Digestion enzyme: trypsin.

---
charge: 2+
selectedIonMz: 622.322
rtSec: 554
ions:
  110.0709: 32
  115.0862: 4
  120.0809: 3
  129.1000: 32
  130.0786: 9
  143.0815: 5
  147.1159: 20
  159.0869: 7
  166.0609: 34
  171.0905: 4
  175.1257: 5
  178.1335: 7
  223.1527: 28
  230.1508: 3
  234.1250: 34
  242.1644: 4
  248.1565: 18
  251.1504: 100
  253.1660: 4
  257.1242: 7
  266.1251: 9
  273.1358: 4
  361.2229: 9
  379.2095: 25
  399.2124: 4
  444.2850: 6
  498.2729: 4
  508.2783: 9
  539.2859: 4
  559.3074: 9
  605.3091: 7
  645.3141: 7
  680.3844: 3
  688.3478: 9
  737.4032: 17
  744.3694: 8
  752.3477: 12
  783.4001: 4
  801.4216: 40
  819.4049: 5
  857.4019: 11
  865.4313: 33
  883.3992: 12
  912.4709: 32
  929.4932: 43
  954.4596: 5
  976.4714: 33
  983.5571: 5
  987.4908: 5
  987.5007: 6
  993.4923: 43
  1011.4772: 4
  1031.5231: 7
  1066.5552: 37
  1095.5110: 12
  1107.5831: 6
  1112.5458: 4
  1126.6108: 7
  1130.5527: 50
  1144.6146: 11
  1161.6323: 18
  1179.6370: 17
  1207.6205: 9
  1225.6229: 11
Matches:
#1 LHQLEDM[Oxidation]LTK | 99%
Modified residues: oxidation on M7
Monoisotopic mass: 1242.6278 Da
Backbone bonds with an ion: 6 of 9
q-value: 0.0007
Precursor neutral mass: 1242.629 Da
Order not shown by the fragments: E5-D6, L8-K10
Assigned peaks:
110.0709,Imm-H
223.1527,a2
230.1508,y2-H2O
251.1504,b2
266.1251,int HQ
379.2095,b3
444.2850,y4-CH4SO
508.2783,y4
559.3074,y5-CH4SO
688.3478,y6-CH4SO
752.3477,y6
819.4049,b7-CH4SO
865.4313,y7
883.3992,b7
929.4932,y8-CH4SO
976.4714,y8-NH3
993.4923,y8
1066.5552,y9-CH4SO
1112.5458,y9-H2O
1130.5527,y9